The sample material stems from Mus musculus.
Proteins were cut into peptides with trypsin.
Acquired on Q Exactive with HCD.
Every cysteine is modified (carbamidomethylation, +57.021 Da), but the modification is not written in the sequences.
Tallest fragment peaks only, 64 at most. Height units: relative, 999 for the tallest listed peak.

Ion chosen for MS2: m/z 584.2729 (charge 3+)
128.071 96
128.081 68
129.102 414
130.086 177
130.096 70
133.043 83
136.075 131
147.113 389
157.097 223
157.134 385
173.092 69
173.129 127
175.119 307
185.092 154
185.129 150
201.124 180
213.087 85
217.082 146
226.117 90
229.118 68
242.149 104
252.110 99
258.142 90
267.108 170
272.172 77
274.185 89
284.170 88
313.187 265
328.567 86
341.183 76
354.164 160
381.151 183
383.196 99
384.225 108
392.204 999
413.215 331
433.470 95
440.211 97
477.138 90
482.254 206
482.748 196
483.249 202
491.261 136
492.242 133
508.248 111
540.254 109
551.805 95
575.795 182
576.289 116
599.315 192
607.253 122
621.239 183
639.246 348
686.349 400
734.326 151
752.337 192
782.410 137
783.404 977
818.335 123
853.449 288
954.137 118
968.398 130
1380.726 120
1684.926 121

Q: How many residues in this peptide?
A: Number of residues: 16.

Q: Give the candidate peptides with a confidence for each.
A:
1) DQHNGSLTDPSSVHEK	99%

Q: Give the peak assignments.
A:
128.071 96 ?
128.081 68 ?
129.102 414 y1-H2O
130.086 177 y1-NH3
130.096 70 ?
133.043 83 ?
136.075 131 ?
147.113 389 y1
157.097 223 internal-PS-CO
157.134 385 ?
173.092 69 ?
173.129 127 internal-SL-CO
175.119 307 ?
185.092 154 internal-PS
185.129 150 ?
201.124 180 internal-SL
213.087 85 internal-DP
217.082 146 internal-TD
226.117 90 ?
229.118 68 ?
242.149 104 ?
252.110 99 internal-HN
258.142 90 y2-H2O
267.108 170 internal-HE
272.172 77 ?
274.185 89 ?
284.170 88 ?
313.187 265 ?
328.567 86 ?
341.183 76 ?
354.164 160 ?
381.151 183 b3
383.196 99 y7-H2O++
384.225 108 ?
392.204 999 y7++
413.215 331 y3
433.470 95 ?
440.211 97 ?
477.138 90 ?
482.254 206 ?
482.748 196 ?
483.249 202 ?
491.261 136 ?
492.242 133 ?
508.248 111 internal-PSSVH
540.254 109 ?
551.805 95 ?
575.795 182 ?
576.289 116 ?
599.315 192 y5
607.253 122 ?
621.239 183 b6-H2O
639.246 348 b6
686.349 400 y6
734.326 151 b7-H2O
752.337 192 b7
782.410 137 ?
783.404 977 y7
818.335 123 ?
853.449 288 ?
954.137 118 ?
968.398 130 b9
1380.726 120 ?
1684.926 121 ?

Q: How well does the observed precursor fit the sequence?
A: By calculation the m/z is 584.2712, which means an error of +2.9 ppm.

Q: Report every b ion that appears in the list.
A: b3, b6, b7 and b9.

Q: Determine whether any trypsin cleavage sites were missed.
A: No missed cleavages.

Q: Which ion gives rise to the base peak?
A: The peak at m/z 392.204 comes from y7++, that is, the last 7 residues (PSSVHEK), charge 2+.